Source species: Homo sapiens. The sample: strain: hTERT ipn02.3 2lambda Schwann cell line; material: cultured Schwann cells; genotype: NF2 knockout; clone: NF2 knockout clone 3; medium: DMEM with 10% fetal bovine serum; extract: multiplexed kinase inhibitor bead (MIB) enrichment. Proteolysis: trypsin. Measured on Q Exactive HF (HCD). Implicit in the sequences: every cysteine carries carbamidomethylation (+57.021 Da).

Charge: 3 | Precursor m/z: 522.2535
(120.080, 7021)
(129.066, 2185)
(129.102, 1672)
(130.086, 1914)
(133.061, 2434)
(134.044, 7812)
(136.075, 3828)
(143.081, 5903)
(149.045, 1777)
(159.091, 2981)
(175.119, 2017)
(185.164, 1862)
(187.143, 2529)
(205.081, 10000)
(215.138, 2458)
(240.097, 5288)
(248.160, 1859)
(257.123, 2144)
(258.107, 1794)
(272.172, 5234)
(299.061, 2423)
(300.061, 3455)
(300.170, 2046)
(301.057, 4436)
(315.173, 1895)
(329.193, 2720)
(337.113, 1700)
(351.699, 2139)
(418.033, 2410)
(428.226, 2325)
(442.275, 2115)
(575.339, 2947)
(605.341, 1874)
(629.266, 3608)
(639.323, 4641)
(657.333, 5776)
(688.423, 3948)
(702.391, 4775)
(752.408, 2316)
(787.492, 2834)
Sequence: HGYAAEFSPYLPGR
Est. probability: 90%
Theoretical neutral mass: 1563.7470 Da; Matched intensity: 23%; Bond coverage: 6 of 13; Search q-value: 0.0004; Source protein: Peroxisomal targeting signal 2 receptor (PEX7, O00628); Organism: Homo sapiens; Precursor neutral mass: 1563.739 Da; Order not shown by the fragments: H1-E6, F7-S8, P12-G13
Identified fragments: 120.08 (imm F); 702.39 (y6); 136.08 (imm Y); 629.27 (b6); 329.19 (y3); 351.70 (y6²⁺); 442.28 (y4); 175.12 (y1); 605.34 (y5)